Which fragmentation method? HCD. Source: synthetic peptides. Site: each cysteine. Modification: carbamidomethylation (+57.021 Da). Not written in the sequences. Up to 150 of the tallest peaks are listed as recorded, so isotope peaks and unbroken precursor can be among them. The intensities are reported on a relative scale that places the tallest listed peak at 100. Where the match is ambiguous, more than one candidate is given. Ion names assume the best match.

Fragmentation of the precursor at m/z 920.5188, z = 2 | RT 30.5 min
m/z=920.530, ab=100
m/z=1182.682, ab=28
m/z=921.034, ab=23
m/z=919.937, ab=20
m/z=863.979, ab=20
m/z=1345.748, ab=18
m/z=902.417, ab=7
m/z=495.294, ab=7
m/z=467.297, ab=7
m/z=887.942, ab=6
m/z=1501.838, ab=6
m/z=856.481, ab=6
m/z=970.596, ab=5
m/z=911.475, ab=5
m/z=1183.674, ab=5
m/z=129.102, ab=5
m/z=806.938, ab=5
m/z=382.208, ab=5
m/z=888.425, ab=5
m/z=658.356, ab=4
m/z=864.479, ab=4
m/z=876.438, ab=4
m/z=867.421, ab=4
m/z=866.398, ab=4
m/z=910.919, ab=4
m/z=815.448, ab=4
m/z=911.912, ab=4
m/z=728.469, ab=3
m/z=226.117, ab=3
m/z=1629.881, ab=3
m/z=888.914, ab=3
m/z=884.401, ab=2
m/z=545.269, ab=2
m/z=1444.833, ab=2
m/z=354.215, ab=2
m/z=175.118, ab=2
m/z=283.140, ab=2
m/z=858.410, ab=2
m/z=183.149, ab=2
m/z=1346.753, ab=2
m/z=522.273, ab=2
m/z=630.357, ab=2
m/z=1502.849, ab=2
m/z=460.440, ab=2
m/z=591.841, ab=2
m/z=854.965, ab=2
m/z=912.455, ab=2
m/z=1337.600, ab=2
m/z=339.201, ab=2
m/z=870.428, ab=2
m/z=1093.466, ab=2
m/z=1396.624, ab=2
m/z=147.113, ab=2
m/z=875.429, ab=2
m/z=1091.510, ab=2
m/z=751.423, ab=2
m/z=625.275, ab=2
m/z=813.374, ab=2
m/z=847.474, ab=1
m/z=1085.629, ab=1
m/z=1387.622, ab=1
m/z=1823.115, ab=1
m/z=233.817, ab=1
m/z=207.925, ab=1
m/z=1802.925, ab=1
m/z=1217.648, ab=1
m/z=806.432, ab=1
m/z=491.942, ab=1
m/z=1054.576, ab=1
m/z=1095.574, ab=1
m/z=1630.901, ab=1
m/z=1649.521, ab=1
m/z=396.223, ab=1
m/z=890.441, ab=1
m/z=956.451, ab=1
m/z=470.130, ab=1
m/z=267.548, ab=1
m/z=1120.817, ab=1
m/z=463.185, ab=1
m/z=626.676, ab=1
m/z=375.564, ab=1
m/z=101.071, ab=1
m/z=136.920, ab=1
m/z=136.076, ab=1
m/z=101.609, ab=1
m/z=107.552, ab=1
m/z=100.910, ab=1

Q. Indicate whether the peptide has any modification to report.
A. No modification to report.

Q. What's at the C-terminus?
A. Lysine, K.

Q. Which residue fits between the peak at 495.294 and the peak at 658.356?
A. The gap equals 163.062 and corresponds to tyrosine (Y), which has a residue mass of 163.063.

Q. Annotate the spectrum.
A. 147.113 is y1 +K | 728.469 is y6 | 970.596 is y8 +LE | 1085.629 is y9 +D | 1182.682 is y10 +P | 591.841 is y10^2+ | 1345.748 is y11 +Y | 1444.833 is y12 +V | 1501.838 is y13 +G | 751.423 is y13^2+ | 1629.881 is y14 +Q | 815.448 is y14^2+ | 863.979 is y15^2+ +P | 339.201 is b3 +LPQ | 396.223 is b4 +G | 495.294 is b5 +V | 658.356 is b6 +Y | 870.428 is b8 +PD | 847.474 is b15^2+ | 129.102 is y1-18 | 806.432 is y14-18^2+ | 806.938 is y14-17^2+ | 854.965 is y15-18^2+ | 183.149 is a2 | 467.297 is a5 | 630.357 is a6 | 226.117 is int PQ | 283.140 is int PQG | 382.208 is int PQGV | 545.269 is int PQGVY | 101.071 is imm. Q | 136.076 is imm. Y | 864.479 is y15^2+ 13C | 1346.753 is y11 13C | 1502.849 is y13 13C

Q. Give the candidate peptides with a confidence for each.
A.
1. LPQGVYPDLETRPKVK - 99%

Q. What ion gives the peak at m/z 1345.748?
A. The ion at m/z 1345.748 is y11, corresponding to the last 11 residues (YPDLETRPKVK), charge 1+.

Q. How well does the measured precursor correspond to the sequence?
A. The computed m/z is 920.5200; the error is therefore -1.3 ppm.